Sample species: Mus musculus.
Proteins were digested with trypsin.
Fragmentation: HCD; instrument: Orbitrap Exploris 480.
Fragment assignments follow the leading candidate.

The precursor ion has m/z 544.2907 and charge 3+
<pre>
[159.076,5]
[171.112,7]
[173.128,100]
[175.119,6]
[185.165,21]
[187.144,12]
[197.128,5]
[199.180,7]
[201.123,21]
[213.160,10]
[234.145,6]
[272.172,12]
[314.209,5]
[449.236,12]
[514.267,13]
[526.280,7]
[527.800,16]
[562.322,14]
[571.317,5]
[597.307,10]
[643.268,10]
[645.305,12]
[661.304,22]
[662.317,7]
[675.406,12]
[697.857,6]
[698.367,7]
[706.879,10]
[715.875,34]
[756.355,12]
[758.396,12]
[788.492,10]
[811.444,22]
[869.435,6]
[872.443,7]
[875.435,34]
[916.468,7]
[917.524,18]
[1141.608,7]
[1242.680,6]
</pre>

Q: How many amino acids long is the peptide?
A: It has 15 residues.

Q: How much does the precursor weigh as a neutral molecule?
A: A neutral mass of 1629.850 Da follows from (m/z − 1.00728) × 3.

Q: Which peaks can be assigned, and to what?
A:
449.236: y4
562.322: y5
675.406: y6
788.492: y7
917.524: y8
527.800: y9++
571.317: y10++
1242.680: y11
715.875: y13++
201.123: b2
706.879: y13-H2O++
526.280: b10-H2O++
173.128: a2
314.209: internal ILS

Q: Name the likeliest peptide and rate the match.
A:
1) TVSTTSHEIILSNTK (prob. 0.99)